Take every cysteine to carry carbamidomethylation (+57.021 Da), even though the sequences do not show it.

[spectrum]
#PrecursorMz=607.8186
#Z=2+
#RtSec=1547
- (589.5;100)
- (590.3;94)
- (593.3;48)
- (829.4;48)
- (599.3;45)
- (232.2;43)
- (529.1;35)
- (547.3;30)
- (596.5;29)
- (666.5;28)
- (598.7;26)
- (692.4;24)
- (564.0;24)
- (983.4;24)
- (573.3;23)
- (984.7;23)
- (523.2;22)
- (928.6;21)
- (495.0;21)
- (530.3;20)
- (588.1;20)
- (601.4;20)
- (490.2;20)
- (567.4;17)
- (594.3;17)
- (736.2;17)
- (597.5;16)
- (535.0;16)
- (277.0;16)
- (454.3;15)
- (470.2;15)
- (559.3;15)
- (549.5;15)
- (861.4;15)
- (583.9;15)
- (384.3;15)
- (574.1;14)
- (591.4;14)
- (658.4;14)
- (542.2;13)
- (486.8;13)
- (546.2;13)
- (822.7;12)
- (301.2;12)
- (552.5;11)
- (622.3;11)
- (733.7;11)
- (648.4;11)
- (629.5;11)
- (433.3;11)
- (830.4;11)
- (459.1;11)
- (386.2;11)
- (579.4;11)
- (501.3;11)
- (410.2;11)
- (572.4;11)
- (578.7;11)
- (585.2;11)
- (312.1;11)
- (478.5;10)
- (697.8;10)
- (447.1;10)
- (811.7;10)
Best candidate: ASQVHVFVDGR, very strong
PTMs: none
Elemental formula: C53H83N17O16
Precursor mass error: +1.9 ppm
Neutral mass: 1213.623 Da
Residues the ladder does not order: F7-D9, G10-R11
Assignments: y2 = 232.2, b4 = 386.2, b5 = 523.2, y9(2+) = 529.1, y10(2+) = 572.4, y5 = 593.3, y5 iso1 = 594.3, b6 = 622.3, y6 = 692.4, y7 = 829.4, y7 iso1 = 830.4, y8 = 928.6, b9 = 983.4

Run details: This sample is of Cutibacterium granulosum DSM 20700 origin. Digestion: trypsin. Precursors were fragmented using CID; instrument: Orbitrap Fusion Lumos. MS2 resolution: low (0.5 m/z tolerance).